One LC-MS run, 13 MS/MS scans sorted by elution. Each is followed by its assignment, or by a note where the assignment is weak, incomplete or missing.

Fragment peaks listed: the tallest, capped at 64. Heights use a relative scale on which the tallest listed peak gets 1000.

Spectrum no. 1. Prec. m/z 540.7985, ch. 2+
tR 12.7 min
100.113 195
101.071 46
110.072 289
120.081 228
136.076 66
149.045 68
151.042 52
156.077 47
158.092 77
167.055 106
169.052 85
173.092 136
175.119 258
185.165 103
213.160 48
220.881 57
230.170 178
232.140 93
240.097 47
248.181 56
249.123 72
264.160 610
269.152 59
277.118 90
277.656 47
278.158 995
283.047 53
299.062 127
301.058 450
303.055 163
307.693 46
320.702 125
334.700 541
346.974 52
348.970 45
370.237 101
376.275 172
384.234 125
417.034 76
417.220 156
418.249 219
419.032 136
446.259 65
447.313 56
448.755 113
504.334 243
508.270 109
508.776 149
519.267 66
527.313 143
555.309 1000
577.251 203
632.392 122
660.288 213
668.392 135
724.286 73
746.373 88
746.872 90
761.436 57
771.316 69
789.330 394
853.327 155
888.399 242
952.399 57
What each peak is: 376.28 = y1 +K(tmt); 447.31 = y2 +A; 504.33 = y3 +G; 632.39 = y4 +Q; 761.44 = y5 +E; 173.09 = b2 +TA; 101.07 = Q immonium; 120.08 = F immonium; 230.17 = intact tag
Putative IDs:
1. TAFEQGAK(tmt) (0.90)

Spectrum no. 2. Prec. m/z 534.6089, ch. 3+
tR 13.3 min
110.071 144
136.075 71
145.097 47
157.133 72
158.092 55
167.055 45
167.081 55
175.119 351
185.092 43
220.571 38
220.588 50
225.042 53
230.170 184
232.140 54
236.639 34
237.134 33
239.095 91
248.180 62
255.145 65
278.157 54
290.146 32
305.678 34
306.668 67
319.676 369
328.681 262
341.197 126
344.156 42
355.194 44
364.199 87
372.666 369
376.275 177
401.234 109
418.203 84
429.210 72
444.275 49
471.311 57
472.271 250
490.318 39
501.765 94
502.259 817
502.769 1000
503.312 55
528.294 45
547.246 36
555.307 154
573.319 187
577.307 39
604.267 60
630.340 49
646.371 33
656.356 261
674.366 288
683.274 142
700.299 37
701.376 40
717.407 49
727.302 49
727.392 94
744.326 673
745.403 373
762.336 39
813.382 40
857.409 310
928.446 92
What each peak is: 175.12 = y1 +R; 290.15 = y2 +D; 418.20 = y3 +Q; 547.25 = y4 +E; 604.27 = y5 +G; 344.16 = y6++ +T(-h2o); 744.33 = y7 +G; 372.67 = y7++; 857.41 = y8 +I; 429.21 = y8++; 928.45 = y9 +A; 401.23 = b2 +(tmt)-NG; 472.27 = b3 +A; 573.32 = b4 +T; 674.37 = b5 +T; 745.40 = b6 +A; 158.09 = y1-NH3; 727.30 = y7-NH3; 555.31 = b4-H2O; 656.36 = b5-H2O; 727.39 = b6-H2O; 444.28 = a3; 646.37 = a5; 717.41 = a6; 230.17 = intact tag
Putative IDs:
1. (tmt)-NGATTAIGT(-h2o)GEQDR (0.90)
Protein: IMP cyclohydrolase (DQK91_04830, A0A6P1ZNU9)

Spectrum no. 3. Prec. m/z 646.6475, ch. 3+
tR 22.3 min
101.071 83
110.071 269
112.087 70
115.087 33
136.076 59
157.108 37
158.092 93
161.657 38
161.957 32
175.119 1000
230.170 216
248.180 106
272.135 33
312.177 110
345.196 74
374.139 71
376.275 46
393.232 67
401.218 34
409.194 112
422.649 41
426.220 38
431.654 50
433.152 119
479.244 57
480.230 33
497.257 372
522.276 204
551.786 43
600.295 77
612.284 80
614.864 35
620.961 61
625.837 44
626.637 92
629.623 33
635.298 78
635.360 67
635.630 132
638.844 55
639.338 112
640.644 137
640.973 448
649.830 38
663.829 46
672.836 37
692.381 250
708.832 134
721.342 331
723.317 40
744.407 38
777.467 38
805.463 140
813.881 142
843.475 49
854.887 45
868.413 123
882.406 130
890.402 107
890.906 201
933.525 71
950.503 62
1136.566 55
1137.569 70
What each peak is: 175.12 = y1 +R; 312.18 = y2 +H; 426.22 = y3 +N; 497.26 = y4 +A; 612.28 = y5 +D; 708.83 = y12++; 393.23 = b1 +(tmt)-Y; 522.28 = b2 +E; 635.36 = b3 +L; 692.38 = b4 +G; 805.46 = b5 +L; 933.53 = b6 +Q; 882.41 = b13++; 157.11 = y1-H2O; 158.09 = y1-NH3; 409.19 = y3-NH3; 479.24 = y4-H2O; 480.23 = y4-NH3; 777.47 = a5; 640.64 = p-H2O+++; 640.97 = p-NH3+++; 101.07 = Q immonium; 110.07 = H immonium; 112.09 = R-NH3 immonium; 136.08 = Y immonium; 230.17 = intact tag
Putative IDs:
1. (tmt)-YELGLQQNEDANHR and a sodium ion in place of a proton (+21.982 Da), position not fixed by the fragments (0.90)

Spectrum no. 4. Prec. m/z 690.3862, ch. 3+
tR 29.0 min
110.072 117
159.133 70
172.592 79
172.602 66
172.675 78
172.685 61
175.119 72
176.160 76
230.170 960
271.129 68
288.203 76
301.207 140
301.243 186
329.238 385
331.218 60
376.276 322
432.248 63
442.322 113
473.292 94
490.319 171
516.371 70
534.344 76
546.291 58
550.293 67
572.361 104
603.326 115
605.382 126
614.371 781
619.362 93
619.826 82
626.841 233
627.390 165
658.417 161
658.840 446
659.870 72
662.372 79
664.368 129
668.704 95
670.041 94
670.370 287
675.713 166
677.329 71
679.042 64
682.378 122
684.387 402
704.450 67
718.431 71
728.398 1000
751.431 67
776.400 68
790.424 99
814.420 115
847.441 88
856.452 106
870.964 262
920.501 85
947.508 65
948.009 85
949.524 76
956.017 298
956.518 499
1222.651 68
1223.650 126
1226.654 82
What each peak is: -
Putative IDs: no reliable match

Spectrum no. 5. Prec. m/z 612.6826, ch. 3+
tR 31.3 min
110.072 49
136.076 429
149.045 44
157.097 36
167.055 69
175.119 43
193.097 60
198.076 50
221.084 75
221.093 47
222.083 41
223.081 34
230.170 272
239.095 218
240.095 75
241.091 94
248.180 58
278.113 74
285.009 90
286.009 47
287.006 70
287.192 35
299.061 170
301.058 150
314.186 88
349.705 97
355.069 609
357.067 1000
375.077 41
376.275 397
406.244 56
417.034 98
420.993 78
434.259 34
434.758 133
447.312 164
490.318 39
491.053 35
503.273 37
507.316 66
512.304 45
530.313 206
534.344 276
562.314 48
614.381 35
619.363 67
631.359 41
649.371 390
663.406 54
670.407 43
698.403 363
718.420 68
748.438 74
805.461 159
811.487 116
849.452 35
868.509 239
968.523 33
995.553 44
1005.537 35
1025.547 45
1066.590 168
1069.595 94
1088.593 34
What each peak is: 376.28 = y1 +K(tmt); 447.31 = y2 +A; 534.34 = y3 +S; 649.37 = y4 +D; 748.44 = y5 +V; 805.46 = y6 +G; 968.52 = y7 +Y; 1025.55 = y8 +G; 530.31 = b4; 698.40 = b6 +PA; 811.49 = b7 +I; 868.51 = b8 +G; 1088.59 = b10 +YG; 631.36 = y4-H2O; 512.30 = b4-H2O; 670.41 = a6; 278.11 = internal-GYG; 136.08 = Y immonium; 230.17 = intact tag
Putative IDs:
1. (tmt)-AAGTPAIGYGVDSAK(tmt) (0.99)

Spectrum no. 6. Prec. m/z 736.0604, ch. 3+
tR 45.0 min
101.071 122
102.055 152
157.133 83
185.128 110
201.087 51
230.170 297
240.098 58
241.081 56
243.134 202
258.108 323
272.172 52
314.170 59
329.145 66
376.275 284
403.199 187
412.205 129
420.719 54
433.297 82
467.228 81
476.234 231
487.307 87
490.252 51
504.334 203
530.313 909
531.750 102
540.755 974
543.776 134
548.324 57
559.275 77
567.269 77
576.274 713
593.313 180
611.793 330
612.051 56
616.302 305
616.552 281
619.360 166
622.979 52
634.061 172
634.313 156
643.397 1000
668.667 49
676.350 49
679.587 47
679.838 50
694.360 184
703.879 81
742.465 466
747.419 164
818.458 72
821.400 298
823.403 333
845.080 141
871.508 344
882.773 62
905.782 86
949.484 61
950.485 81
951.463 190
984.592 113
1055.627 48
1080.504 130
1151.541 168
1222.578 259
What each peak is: 376.28 = y1 +K(tmt); 433.30 = y2 +G; 530.31 = y3 +N(-nh3); 643.40 = y4 +L; 742.47 = y5 +V; 871.51 = y6 +E; 984.59 = y7 +L; 1055.63 = y8 +A; 593.31 = b3 +(tmt)-SFE; 694.36 = b4 +T; 823.40 = b5 +E; 951.46 = b6 +Q; 1080.50 = b7 +E; 1151.54 = b8 +A; 1222.58 = b9 +A; 676.35 = b4-H2O; 157.13 = internal-AL-CO; 185.13 = internal-AL; 201.09 = internal-EA; 240.10 = internal-EQ-H2O; 243.13 = internal-LE; 258.11 = internal-EQ; 314.17 = internal-ALE; 329.15 = internal-QEA; 101.07 = Q immonium; 102.06 = E immonium; 230.17 = intact tag
Putative IDs:
1. (tmt)-SFETEQEAALEVLN(-nh3)GK(tmt) (0.75)
2. other (0.25)

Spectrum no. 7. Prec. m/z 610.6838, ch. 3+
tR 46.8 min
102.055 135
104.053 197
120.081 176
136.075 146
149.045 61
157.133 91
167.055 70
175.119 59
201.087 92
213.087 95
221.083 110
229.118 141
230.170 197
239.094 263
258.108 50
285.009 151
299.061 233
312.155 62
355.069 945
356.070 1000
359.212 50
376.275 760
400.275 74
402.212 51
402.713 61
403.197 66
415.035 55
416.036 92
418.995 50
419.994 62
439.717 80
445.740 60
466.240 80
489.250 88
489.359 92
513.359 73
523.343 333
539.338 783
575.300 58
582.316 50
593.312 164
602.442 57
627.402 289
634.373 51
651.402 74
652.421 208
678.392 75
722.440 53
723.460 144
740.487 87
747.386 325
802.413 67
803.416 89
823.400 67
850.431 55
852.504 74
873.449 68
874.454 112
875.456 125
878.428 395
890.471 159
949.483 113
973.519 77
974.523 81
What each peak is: 175.12 = y1 +R; 466.24 = y4 +YGA; 678.39 = y6 +VI; 890.47 = y8 +PD; 445.74 = y8++; 400.28 = b2 +(tmt)-AV; 513.36 = b3 +I; 627.40 = b4 +N; 740.49 = b5 +L; 873.45 = y8-NH3; 593.31 = y11-H2O++; 723.46 = b5-NH3; 102.06 = E immonium; 136.08 = Y immonium; 230.17 = intact tag
Putative IDs:
1. (tmt)-AVINLAEPDVIYGAR (0.85)
2. other (0.15)
Protein: Glutamine--fructose-6-phosphate aminotransferase [isomerizing] (glmS, A0ABX6NHY8)

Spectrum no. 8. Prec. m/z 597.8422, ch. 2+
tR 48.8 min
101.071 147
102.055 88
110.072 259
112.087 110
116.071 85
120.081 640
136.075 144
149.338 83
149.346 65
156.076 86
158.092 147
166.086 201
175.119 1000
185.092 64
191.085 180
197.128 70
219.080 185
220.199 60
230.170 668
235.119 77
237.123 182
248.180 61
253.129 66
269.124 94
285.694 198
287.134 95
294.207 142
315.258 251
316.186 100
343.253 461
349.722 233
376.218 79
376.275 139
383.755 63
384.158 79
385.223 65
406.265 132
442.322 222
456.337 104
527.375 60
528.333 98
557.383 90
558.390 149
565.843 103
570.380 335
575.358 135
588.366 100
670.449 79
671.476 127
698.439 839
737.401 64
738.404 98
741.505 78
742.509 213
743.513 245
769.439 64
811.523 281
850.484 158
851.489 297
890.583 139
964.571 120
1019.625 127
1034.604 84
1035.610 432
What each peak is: 166.09 = y1 +F; 237.12 = y2 +A; 384.16 = y3 +M(ox); 343.25 = b1 +(tmt)-L; 442.32 = b2 +V; 570.38 = b3 +Q; 698.44 = b4 +Q; 811.52 = b5 +I; 315.26 = a1; 565.84 = p-CH4SO++; 101.07 = Q immonium; 120.08 = F immonium; 230.17 = intact tag
Putative IDs:
1. (tmt)-LVQQIM(ox)AF (0.99)

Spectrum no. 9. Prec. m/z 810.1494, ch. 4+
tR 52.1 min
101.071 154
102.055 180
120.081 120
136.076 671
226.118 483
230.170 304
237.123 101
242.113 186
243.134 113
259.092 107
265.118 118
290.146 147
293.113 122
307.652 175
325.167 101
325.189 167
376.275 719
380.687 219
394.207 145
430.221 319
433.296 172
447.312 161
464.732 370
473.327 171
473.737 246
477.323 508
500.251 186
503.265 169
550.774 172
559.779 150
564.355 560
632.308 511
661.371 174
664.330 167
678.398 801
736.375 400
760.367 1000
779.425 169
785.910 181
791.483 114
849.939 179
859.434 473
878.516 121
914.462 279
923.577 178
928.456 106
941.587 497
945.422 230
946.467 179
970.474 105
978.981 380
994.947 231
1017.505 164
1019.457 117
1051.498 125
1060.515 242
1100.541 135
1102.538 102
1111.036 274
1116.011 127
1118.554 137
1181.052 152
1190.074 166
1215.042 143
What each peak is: 376.28 = y1 +K(tmt); 477.32 = y2 +T; 564.36 = y3 +S; 678.40 = y4 +N; 791.48 = y5 +L; 878.52 = y6 +S; 736.38 = y11++; 785.91 = y12++ +V; 849.94 = y13++ +Q; 914.46 = y14++ +E; 978.98 = y15++ +E; 1060.52 = y16++ +Y; 1111.04 = y17++ +T; 1190.07 = y19++ +SA; 503.27 = b3 +(tmt)-DAS; 632.31 = b4 +E; 760.37 = b5 +Q; 859.43 = b6 +V; 946.47 = b7 +S; 1017.51 = b8 +A; 1118.55 = b9 +T; 661.37 = y4-NH3; 970.47 = y15-NH3++; 1051.50 = y16-H2O++; 928.46 = b7-H2O; 1100.54 = b9-H2O; 237.12 = internal-TY-CO; 243.13 = internal-LE; 259.09 = internal-EE; 265.12 = internal-TY; 293.11 = internal-YE; 101.07 = Q immonium; 102.06 = E immonium; 136.08 = Y immonium; 230.17 = intact tag
Putative IDs:
1. (tmt)-DASEQVSATYEEQVAELEESLNSTK(tmt) plus a sodium ion in place of a proton (+21.982 Da), site not determined (0.90)

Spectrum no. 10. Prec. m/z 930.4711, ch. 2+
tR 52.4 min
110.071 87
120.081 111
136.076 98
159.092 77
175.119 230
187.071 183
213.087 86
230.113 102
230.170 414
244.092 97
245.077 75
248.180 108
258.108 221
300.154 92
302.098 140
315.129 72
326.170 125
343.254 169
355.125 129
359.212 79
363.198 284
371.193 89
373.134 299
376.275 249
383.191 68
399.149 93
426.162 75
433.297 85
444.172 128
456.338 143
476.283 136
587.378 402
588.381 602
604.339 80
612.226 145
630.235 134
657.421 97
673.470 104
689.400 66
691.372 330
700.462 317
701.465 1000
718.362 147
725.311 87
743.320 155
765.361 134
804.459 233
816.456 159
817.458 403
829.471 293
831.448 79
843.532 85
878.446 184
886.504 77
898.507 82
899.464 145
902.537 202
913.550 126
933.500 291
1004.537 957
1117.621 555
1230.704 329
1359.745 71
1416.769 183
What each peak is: 175.12 = y1 +R; 363.20 = y3 +ST; 476.28 = y4 +I; 604.34 = y5 +Q; 691.37 = y6 +S; 804.46 = y7 +L; 933.50 = y8 +E; 1004.54 = y9 +A; 1117.62 = y10 +I; 1230.70 = y11 +L; 1359.75 = y12 +E; 1416.77 = y13 +G; 258.11 = b3 +AGE; 373.13 = b4 +D; 444.17 = b5 +A; 630.24 = b7 +GE; 743.32 = b8 +L; 355.13 = b4-H2O; 426.16 = b5-H2O; 612.23 = b7-H2O; 725.31 = b8-H2O; 230.11 = a3; 187.07 = internal-GE; 244.09 = internal-DAG; 245.08 = internal-ED; 300.15 = internal-GEL; 302.10 = internal-GED; 371.19 = internal-AGEL
Putative IDs:
1. AGEDAGELIAELSQISTR (0.99)
Protein: Serine--tRNA ligase (serS, A0A6P1ZL60)

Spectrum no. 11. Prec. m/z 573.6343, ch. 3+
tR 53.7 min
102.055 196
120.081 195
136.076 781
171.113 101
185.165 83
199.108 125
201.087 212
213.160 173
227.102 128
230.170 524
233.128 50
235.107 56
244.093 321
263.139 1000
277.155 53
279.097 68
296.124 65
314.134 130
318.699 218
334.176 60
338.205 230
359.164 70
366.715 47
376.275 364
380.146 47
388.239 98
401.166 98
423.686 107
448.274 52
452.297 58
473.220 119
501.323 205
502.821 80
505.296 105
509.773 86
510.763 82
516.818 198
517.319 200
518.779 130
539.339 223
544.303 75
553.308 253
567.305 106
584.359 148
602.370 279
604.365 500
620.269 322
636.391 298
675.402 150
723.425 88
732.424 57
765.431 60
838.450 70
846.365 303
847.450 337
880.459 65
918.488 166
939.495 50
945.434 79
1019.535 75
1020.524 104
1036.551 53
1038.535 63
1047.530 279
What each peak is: 263.14 = y2 +PF; 334.18 = y3 +A; 388.24 = b2 +(tmt)-SA; 501.32 = b3 +L; 602.37 = b4 +T; 765.43 = b5 +Y; 880.46 = b6 +D; 1038.54 = b8 +GT; 584.36 = b4-H2O; 1020.52 = b8-H2O; 380.15 = internal-TYD; 120.08 = F immonium; 136.08 = Y immonium; 230.17 = intact tag
Putative IDs:
1. (tmt)-SALTYDGTLYAAPF (0.99)

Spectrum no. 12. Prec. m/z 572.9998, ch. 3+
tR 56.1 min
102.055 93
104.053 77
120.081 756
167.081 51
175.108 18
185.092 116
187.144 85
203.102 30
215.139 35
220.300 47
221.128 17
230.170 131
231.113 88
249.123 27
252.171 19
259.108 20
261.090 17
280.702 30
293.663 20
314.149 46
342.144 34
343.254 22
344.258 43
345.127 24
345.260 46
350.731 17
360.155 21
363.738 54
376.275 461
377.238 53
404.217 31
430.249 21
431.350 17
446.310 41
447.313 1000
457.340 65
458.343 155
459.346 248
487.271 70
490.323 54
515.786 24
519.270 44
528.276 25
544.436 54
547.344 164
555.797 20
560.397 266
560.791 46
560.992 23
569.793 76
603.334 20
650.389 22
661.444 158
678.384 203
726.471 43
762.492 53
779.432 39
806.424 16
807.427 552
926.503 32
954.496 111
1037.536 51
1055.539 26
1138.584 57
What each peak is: 376.28 = y1 +K(tmt); 447.31 = y2 +A; 560.40 = y3 +L; 280.70 = y3++; 661.44 = y4 +T; 762.49 = y5 +T; 377.24 = b1 +(tmt)-F; 490.32 = b2 +L; 547.34 = b3 +G; 678.38 = b4 +M; 807.43 = b5 +E; 954.50 = b6 +F; 1055.54 = b7 +T; 1037.54 = b7-H2O; 1138.58 = b8-H2O; 650.39 = a4; 779.43 = a5; 926.50 = a6; 175.11 = internal-TT-CO; 185.09 = internal-TT-H2O; 187.14 = internal-TL-CO; 203.10 = internal-TT; 215.14 = internal-TL; 221.13 = internal-FT-CO; 231.11 = internal-FT-H2O; 249.12 = internal-FT; 261.09 = internal-ME; 102.06 = E immonium; 104.05 = M immonium; 120.08 = F immonium; 230.17 = intact tag
Putative IDs:
1. (tmt)-FLGMEFTTLAK(tmt) as its M+1 isotope (0.99)

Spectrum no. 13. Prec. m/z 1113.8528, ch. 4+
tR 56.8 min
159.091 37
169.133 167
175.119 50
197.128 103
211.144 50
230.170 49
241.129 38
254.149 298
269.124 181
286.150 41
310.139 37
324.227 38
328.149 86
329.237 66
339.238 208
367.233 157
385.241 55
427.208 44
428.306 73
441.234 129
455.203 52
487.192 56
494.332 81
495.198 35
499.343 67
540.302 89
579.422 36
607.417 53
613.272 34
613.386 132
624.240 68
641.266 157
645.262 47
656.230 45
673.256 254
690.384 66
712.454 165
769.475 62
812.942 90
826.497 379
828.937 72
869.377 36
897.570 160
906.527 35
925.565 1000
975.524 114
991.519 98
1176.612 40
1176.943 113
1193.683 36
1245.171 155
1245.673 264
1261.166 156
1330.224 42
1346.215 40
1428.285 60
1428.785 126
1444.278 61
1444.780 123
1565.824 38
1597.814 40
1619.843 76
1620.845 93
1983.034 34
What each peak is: 175.12 = y1 +R; 828.94 = y12++; 991.52 = y15++ +PLD; 1261.17 = y20++; 1346.22 = y22++ +GL; 1444.28 = y24++ +PV; 1176.61 = y30+++; 329.24 = b1 +(tmt)-V; 428.31 = b2 +V; 499.34 = b3 +A; 613.39 = b4 +N; 712.45 = b5 +V; 769.48 = b6 +G; 826.50 = b7 +G; 925.57 = b8 +V; 1193.68 = b11 +PGN; 1565.82 = b14 +WGE; 897.57 = a8; 254.15 = internal-GVP; 269.12 = internal-PGN; 310.14 = internal-PTE-H2O; 328.15 = internal-PTE; 367.23 = internal-PVGL; 441.23 = internal-LPTE; 455.20 = internal-PGNW; 487.19 = internal-NWGE; 540.30 = internal-PTEIV; 641.27 = internal-PGNWGE; 159.09 = W immonium; 230.17 = intact tag; 1176.94 = y30+++ 13C; 1444.78 = y24++ 13C
Putative IDs:
1. (tmt)-VVANVGGVPGNWGEPVGLPTEIVPLDK(tmt)PYANW(diox)TGGVFR (0.20)
2. (tmt)-VVANVGGVPGNW(diox)GEPVGLPTEIVPLDK(tmt)PYANWTGGVFR (0.05)
3. other (0.75)

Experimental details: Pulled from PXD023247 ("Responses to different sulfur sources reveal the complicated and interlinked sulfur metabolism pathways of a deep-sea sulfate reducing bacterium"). Organism of origin: Oceanidesulfovibrio marinus. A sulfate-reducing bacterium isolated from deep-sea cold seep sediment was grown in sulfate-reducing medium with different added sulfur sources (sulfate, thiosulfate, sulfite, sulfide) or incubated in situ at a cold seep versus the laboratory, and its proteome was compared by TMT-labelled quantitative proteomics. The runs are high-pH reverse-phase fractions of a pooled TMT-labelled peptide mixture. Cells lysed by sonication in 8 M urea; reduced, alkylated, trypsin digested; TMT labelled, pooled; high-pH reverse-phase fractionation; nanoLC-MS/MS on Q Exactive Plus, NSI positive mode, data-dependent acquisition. Cleavage enzyme: trypsin. Mass spectrometer: Q Exactive Plus. Fragmentation method: HCD.